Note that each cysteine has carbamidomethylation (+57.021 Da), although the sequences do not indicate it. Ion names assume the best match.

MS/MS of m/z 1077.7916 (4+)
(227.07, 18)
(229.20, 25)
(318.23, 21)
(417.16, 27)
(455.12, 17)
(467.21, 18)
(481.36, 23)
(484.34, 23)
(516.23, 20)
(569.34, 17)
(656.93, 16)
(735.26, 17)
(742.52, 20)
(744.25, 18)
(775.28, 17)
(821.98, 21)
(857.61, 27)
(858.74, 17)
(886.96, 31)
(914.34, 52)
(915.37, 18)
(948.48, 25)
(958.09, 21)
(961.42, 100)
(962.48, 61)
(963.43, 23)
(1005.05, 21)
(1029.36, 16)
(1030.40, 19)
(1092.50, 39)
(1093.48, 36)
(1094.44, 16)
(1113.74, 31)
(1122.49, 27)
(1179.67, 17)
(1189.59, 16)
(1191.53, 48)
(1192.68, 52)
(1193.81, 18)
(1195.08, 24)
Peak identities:
735.26	y7
961.42	y9
481.36	y9++
1092.50	y10
1191.53	y11
821.98	b14++
857.61	b15++
914.34	b16++
886.96	b24+++
1122.49	b20++ or y32-H2O+++
962.48	y9 isotope
Rank 1: ELAQLLEEHHEEIAALSIESMVQGASGMIVMPEGYLAGVR
Confidence in the match: 90%
Competing matches: -
Formula: C187H303N49O61S3; Calculated monoisotopic mass: 4307.1276 Da; Intensity explained: 42%; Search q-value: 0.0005; Stretches of unproven order: E1-A14, S17-G24, A25-I29, P32-E33, G34-R40

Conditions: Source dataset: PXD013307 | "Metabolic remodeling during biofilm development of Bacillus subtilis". Sample origin: Bacillus subtilis subsp. subtilis NCIB 3610 = ATCC 6051 = DSM 10. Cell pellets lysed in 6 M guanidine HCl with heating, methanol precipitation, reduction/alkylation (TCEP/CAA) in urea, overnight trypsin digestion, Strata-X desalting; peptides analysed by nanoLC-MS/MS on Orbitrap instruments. The sample: strain: NCIB 3610; material: pellicle biofilm cells; time: 28 h. Peptides were produced with trypsin as the protease. Fragmentation was done with HCD. Fragments were measured at unit resolution, so match them within 0.5 m/z.